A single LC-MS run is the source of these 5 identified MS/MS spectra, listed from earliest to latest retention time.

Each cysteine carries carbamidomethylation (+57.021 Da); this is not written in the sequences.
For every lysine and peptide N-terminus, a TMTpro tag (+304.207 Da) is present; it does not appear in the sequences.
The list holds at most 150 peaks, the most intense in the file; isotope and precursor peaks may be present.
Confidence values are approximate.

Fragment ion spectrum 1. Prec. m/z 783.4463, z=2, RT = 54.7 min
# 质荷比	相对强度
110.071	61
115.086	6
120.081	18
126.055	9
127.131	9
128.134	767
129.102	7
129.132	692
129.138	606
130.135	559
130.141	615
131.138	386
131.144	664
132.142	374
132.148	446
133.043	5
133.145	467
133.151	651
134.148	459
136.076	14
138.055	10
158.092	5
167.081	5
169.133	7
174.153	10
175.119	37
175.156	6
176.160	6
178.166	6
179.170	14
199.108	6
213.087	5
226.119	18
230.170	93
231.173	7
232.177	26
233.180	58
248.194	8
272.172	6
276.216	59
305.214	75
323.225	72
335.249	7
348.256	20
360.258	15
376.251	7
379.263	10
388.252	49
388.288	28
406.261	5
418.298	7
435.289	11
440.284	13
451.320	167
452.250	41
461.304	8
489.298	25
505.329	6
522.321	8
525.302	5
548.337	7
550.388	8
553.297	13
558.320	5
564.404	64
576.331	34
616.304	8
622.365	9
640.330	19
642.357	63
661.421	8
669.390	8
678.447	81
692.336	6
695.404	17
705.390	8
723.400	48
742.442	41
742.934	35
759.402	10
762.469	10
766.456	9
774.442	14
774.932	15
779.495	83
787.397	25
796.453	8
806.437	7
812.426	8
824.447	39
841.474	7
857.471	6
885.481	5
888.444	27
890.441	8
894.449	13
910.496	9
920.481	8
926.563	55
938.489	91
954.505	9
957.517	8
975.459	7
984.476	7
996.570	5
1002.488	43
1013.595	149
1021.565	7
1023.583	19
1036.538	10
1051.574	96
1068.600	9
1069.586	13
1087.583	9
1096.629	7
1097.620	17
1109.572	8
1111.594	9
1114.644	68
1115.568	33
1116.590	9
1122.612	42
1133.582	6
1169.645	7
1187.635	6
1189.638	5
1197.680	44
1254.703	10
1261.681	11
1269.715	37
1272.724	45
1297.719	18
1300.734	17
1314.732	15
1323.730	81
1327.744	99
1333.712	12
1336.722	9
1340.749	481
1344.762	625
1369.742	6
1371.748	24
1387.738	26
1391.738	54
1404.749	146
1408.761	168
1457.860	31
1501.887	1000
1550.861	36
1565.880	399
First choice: M[Oxidation]TSFTNLK, probability 99%
PTMs: oxidation on M1
Measured neutral mass: 1564.878 Da
Labelled peaks: imm(F) at 120.08, reporter ion at 127.13, reporter ion at 128.13, reporter ion at 129.13, reporter ion at 129.14, reporter ion at 130.14, reporter ion at 130.14, reporter ion at 131.14, reporter ion at 131.14, reporter ion at 132.14, reporter ion at 132.15, reporter ion at 133.15, reporter ion at 133.15, reporter ion at 134.15, whole tag at 305.21, y1 at 451.32, b1 at 452.25, b2-CH4SO at 489.30, a2 at 525.30, b2 at 553.30, y2 at 564.40, b3-CH4SO at 576.33, b3 at 640.33, y3-NH3 at 661.42, y3 at 678.45, b4-CH4SO at 723.40, a4 at 759.40, y4-NH3 at 762.47, precursor-H2O^2 at 774.44, precursor-NH3^2 at 774.93, y4 at 779.50, b4 at 787.40, b5-CH4SO at 824.45, b5 at 888.44, y5 at 926.56, b6-CH4SO at 938.49, b6-H2O at 984.48, y6-NH3 at 996.57, b6 at 1002.49, y6 at 1013.60, b7-CH4SO at 1051.57, a7 at 1087.58, y7-H2O at 1096.63, y7-NH3 at 1097.62, y7 at 1114.64, b7 at 1115.57, precursor at 1565.88

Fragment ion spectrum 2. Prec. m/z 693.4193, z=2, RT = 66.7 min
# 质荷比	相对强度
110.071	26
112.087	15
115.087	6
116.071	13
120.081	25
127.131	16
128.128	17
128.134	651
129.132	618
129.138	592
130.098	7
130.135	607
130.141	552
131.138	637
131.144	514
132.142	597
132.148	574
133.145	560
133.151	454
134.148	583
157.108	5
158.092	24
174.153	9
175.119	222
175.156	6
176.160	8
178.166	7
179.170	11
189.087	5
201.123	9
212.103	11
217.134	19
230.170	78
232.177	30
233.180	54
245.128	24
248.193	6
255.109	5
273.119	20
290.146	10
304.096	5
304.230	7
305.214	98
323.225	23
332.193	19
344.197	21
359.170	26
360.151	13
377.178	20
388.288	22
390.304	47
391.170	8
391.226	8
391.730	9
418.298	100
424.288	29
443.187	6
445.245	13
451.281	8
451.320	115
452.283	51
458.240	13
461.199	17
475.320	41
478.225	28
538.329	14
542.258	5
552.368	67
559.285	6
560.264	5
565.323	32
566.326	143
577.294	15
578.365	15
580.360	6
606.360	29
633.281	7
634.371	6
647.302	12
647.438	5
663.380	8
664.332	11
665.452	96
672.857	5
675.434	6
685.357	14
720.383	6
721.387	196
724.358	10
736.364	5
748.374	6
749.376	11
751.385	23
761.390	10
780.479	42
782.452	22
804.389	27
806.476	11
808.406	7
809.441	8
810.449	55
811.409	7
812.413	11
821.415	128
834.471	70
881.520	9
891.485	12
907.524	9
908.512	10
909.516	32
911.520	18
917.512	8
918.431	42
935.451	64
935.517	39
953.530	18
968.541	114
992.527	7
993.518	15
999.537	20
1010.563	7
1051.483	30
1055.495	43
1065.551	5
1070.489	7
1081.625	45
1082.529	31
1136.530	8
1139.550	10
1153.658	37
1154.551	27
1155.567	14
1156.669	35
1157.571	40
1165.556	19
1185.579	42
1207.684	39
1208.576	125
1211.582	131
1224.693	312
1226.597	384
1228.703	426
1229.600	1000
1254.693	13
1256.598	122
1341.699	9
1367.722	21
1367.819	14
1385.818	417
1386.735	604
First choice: LGMDLTK, probability 90%
PTMs: only the fixed ones
Measured neutral mass: 1384.824 Da
Labelled peaks: reporter ion at 127.13, reporter ion at 128.13, reporter ion at 128.13, reporter ion at 129.13, reporter ion at 129.14, reporter ion at 130.14, reporter ion at 130.14, reporter ion at 131.14, reporter ion at 131.14, reporter ion at 132.14, reporter ion at 132.15, reporter ion at 133.15, reporter ion at 133.15, reporter ion at 134.15, whole tag at 305.21, a1 at 390.30, b1 at 418.30, y1 at 451.32, b2 at 475.32, y2 at 552.37, a3 at 578.37, b3 at 606.36, y3-H2O at 647.44, y3 at 665.45, b4 at 721.39, y4 at 780.48, a5 at 806.48, b5 at 834.47, a6 at 907.52, y5 at 911.52, b6-H2O at 917.51, b6 at 935.52, y6 at 968.54

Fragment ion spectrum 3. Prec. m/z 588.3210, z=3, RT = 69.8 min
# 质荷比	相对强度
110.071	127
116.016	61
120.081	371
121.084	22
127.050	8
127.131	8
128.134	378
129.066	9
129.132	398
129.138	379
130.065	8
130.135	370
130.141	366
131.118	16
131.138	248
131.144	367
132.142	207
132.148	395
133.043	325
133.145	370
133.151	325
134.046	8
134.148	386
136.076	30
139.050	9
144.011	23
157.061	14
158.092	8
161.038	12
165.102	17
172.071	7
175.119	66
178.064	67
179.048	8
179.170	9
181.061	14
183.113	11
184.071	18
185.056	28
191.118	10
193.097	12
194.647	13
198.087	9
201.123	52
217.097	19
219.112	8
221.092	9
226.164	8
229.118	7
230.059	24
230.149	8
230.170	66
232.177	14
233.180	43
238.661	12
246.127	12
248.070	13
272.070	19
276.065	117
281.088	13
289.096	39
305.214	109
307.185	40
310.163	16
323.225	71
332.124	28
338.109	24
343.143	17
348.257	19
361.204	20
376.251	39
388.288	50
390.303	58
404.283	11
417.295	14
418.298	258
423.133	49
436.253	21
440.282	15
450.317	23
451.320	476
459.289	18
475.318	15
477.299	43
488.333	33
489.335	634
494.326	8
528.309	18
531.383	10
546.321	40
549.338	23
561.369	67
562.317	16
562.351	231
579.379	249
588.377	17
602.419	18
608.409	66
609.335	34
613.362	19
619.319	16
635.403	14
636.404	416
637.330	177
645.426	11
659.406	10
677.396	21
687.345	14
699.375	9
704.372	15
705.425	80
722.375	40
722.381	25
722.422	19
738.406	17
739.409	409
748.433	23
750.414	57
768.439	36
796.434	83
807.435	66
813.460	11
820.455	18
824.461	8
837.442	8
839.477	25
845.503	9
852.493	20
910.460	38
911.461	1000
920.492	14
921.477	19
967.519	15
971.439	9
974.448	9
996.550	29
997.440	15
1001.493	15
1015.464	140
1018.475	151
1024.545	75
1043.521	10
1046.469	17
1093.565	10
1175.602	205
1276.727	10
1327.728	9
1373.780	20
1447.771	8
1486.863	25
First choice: LAFCDICQK, probability 99%
PTMs: only the fixed ones
Measured neutral mass: 1761.941 Da
Labelled peaks: imm(F) at 120.08, imm(F) isotope at 121.08, reporter ion at 127.13, reporter ion at 128.13, reporter ion at 129.13, reporter ion at 129.14, reporter ion at 130.14, reporter ion at 130.14, reporter ion at 131.14, reporter ion at 131.14, reporter ion at 132.14, reporter ion at 132.15, imm(C(cam)) at 133.04, reporter ion at 133.15, reporter ion at 133.15, imm(C(cam)) isotope at 134.05, reporter ion at 134.15, internal-AF-CO at 191.12, internal-DI-CO at 201.12, internal-AF at 219.11, y1^2 at 226.16, internal-DI at 229.12, internal-CD-CO at 248.07, internal-CD at 276.07, internal-CQ at 289.10, whole tag at 305.21, a1 at 390.30, b1 at 418.30, internal-FCD at 423.13, y1 at 451.32, b2 at 489.34, y2-H2O at 561.37, y2-NH3 at 562.35, y2 at 579.38, a3 at 608.41, b3 at 636.40, y3-NH3 at 722.38, y3 at 739.41, a4 at 768.44, b4 at 796.43, y4 at 852.49, b5 at 911.46, y5 at 967.52, a6 at 996.55, b6 at 1024.55

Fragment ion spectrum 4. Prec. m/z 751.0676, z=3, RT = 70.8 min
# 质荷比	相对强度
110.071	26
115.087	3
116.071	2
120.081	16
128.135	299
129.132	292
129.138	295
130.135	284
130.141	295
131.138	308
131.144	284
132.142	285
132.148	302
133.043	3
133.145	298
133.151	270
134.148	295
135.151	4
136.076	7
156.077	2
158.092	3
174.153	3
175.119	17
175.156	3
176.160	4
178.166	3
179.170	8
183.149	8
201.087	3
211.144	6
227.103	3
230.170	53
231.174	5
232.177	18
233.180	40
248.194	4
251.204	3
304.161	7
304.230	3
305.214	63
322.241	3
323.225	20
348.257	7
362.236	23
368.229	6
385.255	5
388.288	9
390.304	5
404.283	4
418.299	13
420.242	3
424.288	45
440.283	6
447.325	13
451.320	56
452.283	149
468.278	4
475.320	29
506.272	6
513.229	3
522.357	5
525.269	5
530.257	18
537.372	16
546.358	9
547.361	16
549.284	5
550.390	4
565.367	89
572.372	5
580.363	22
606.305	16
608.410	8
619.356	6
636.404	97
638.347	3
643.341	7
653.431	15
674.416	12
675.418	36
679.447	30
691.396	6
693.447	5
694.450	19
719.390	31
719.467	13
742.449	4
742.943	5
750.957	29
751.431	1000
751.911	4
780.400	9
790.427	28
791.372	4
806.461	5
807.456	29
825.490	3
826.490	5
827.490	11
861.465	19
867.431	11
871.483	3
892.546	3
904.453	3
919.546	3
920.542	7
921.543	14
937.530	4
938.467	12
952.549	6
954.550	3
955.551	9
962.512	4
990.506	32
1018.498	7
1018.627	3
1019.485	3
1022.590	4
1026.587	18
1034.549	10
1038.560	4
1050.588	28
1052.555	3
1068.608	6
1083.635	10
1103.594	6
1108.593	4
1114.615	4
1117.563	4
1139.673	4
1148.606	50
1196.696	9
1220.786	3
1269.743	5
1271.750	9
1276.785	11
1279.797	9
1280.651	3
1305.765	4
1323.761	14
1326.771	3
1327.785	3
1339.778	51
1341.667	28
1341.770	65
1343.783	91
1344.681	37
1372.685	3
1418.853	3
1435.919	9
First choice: EDGIAAEIPLASHIPEER, probability 99%
PTMs: only the fixed ones
Measured neutral mass: 2250.181 Da
Labelled peaks: imm(H) at 110.07, reporter ion at 128.14, reporter ion at 129.13, reporter ion at 129.14, reporter ion at 130.14, reporter ion at 130.14, reporter ion at 131.14, reporter ion at 131.14, reporter ion at 132.14, reporter ion at 132.15, reporter ion at 133.15, reporter ion at 133.15, reporter ion at 134.15, reporter ion at 135.15, y1-NH3 at 158.09, y1 at 175.12, y2 at 304.16, whole tag at 305.21, y4-NH3 at 513.23, y4 at 530.26, b2 at 549.28, b3 at 606.31, y5 at 643.34, a4 at 691.40, b4 at 719.39, y6 at 780.40, b5 at 790.43, b6 at 861.47, y7 at 867.43, y8 at 938.47, a7 at 962.51, b7 at 990.51, b8 at 1103.59, y10 at 1148.61

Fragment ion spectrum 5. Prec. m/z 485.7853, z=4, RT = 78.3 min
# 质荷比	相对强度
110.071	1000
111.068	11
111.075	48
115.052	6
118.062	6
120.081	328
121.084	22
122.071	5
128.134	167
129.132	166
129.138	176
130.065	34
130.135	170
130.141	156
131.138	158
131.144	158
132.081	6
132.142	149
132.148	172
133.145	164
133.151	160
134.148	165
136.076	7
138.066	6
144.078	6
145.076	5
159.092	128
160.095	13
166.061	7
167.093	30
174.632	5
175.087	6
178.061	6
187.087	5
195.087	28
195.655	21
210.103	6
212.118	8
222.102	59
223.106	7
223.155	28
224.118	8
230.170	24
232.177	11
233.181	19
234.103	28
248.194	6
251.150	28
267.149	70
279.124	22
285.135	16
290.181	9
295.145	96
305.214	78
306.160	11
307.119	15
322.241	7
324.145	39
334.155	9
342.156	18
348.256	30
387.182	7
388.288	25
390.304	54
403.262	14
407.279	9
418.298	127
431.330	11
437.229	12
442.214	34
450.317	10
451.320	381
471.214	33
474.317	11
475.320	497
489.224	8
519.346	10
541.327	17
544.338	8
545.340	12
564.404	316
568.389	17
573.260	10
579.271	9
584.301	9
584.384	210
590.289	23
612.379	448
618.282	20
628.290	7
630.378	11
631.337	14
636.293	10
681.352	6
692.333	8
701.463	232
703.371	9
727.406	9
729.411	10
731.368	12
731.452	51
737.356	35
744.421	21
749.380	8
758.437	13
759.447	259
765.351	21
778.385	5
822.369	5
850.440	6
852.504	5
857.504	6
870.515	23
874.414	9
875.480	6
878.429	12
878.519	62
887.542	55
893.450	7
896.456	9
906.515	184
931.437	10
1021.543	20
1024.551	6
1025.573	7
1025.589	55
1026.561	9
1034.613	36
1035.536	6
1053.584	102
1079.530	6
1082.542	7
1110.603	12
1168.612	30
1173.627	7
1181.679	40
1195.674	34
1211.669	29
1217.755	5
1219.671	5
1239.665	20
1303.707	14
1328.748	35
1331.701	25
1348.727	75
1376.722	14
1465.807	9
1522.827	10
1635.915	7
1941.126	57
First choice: IGHFFFWHLK, probability 99%
PTMs: only the fixed ones
Measured neutral mass: 1939.112 Da
Labelled peaks: imm(H) at 110.07, imm(H) isotope at 111.08, imm(F) at 120.08, imm(F) isotope at 121.08, reporter ion at 128.13, reporter ion at 129.13, reporter ion at 129.14, reporter ion at 130.14, reporter ion at 130.14, reporter ion at 131.14, reporter ion at 131.14, reporter ion at 132.14, reporter ion at 132.15, reporter ion at 133.15, reporter ion at 133.15, reporter ion at 134.15, imm(W) at 159.09, imm(W) isotope at 160.10, internal-GH-CO at 167.09, internal-GH at 195.09, internal-HL-CO at 223.16, internal-HL at 251.15, internal-FF-CO at 267.15, internal-HF at 285.14, internal-FF at 295.15, whole tag at 305.21, internal-FW-CO at 306.16, internal-WH at 324.15, internal-FW at 334.16, internal-GHF at 342.16, a1 at 390.30, b1 at 418.30, internal-WHL at 437.23, internal-FFF at 442.21, y1 at 451.32, internal-FWH at 471.21, b2 at 475.32, internal-GHFF at 489.22, y2 at 564.40, internal-HFFF at 579.27, internal-FWHL at 584.30, a3 at 584.38, b3 at 612.38, internal-FFWH at 618.28, internal-FFFW at 628.29, y3 at 701.46, a4 at 731.45, b4 at 759.45, y4-NH3 at 870.52, a5 at 878.52, y4 at 887.54, b5 at 906.52, a6 at 1025.59, y5 at 1034.61, b6 at 1053.58, y6 at 1181.68, a7 at 1211.67, b7 at 1239.67, y7 at 1328.75, a8 at 1348.73, b8 at 1376.72, y8 at 1465.81, y9 at 1522.83

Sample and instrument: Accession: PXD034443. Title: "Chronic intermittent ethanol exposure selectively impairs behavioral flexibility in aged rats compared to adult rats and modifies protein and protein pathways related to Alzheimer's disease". The sample was prepared from Rattus norvegicus. Sample details: material: hippocampus; time: aged (70 weeks old at start); tmt mix: ethanol gavage and water gavage rats; fraction: 12. The peptides result from digestion with trypsin. The data come from Q Exactive HF.